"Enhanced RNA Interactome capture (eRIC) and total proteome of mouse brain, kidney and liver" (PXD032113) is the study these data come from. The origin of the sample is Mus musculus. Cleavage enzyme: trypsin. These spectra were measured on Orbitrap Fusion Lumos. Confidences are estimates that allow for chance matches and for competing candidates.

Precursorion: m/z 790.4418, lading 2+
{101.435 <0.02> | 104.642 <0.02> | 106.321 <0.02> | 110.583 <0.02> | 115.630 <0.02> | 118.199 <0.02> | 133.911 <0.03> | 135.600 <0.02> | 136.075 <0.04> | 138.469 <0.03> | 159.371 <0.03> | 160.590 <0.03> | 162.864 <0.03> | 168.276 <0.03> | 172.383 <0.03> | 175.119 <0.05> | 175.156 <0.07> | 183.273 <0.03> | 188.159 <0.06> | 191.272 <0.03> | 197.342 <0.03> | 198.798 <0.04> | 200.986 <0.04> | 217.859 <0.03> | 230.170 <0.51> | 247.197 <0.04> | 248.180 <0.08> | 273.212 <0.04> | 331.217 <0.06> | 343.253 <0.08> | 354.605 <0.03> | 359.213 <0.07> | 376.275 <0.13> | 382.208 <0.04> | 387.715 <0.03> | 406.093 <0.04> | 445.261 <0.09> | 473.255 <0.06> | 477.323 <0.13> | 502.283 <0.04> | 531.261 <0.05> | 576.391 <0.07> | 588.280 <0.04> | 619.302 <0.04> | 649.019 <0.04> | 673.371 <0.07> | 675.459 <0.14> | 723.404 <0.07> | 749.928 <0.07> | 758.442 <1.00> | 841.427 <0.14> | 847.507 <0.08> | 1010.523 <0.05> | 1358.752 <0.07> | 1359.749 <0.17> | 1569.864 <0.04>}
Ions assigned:
376.275 → y1 +K[TMT6plex]
477.323 → y2 +T
576.391 → y3 +V
675.459 → y4 +V
847.507 → y6 +GD
359.213 → b1 +[TMT6plex]-E
473.255 → b2 +N
841.427 → b6-64
331.217 → a1
445.261 → a2
758.442 → precursor-64(2+)
230.170 → tag ion
Top candidate: [TMT6plex]-ENM[Oxidation]LGDVVTK[TMT6plex] [firm]
Formula: C62[13C]8H120N14[15N]2O22S; Calculated monoisotopic mass: 1578.8693 Da; Observed mass: 1578.869 Da